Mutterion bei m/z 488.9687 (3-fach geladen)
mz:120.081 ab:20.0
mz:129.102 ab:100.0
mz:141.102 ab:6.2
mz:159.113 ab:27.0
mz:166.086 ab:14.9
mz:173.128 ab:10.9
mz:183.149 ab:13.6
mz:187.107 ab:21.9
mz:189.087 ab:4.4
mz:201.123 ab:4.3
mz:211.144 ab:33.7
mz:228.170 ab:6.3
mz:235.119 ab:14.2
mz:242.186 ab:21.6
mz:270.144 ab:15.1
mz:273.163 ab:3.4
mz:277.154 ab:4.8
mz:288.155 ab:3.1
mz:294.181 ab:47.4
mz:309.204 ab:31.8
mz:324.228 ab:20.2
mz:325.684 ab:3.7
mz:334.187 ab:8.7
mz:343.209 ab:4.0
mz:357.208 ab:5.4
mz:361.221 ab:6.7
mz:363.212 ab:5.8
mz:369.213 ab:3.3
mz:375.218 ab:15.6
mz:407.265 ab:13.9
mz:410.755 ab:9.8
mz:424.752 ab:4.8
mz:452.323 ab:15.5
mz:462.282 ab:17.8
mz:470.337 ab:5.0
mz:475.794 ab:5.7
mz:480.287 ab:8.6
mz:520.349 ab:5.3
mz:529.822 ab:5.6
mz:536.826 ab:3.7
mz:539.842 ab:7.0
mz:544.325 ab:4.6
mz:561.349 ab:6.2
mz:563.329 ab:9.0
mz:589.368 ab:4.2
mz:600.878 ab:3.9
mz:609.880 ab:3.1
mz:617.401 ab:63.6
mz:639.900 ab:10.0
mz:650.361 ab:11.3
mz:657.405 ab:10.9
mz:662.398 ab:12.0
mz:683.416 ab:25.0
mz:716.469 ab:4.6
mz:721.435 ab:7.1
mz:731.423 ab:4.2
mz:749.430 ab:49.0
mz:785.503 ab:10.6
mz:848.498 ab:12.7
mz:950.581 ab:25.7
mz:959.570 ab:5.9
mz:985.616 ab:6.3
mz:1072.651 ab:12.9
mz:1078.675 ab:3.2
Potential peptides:
  VSTVKPHVPLIKF (prob. 99%)
Molecular formula: C71H117N17O16
Calculated mass: 1463.8864 Da
Bonds covered: 11 of 12
Species: Diaphorina citri
Residues whose order the peaks leave open: P6-H7
Ions assigned: 120.081: imm(F); 159.113: a2; 166.086: y1; 173.128: int(TV-CO); 183.149: int(PL-CO); 187.107: b2; 189.087: int(ST); 201.123: int(TV); 211.144: int(PL); 228.170: int(VK); 235.119: int(PH); 242.186: int(IK); 270.144: b3-H2O; 277.154: y2-NH3; 288.155: b3; 294.181: y2; 309.204: y5++; 324.228: int(PLI); 334.187: int(PHV); 363.212: int(KPH); 369.213: b4-H2O; 375.218: b7++; 407.265: y3; 424.752: b8++; 452.323: int(PLIK); 462.282: int(VKPH); 475.794: y8++; 520.349: y4; 529.822: b10++; 539.842: y9++; 544.325: int(PHVPL); 617.401: y5; 639.900: y11++; 657.405: int(PHVPLI); 683.416: y12++; 716.469: y6; 721.435: a7; 731.423: b7-H2O; 749.430: b7; 848.498: b8; 950.581: y8; 1078.675: y9

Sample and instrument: The material is from Diaphorina citri. No protease step here; the peptides were measured undigested. Instrument of acquisition: Orbitrap Fusion Lumos.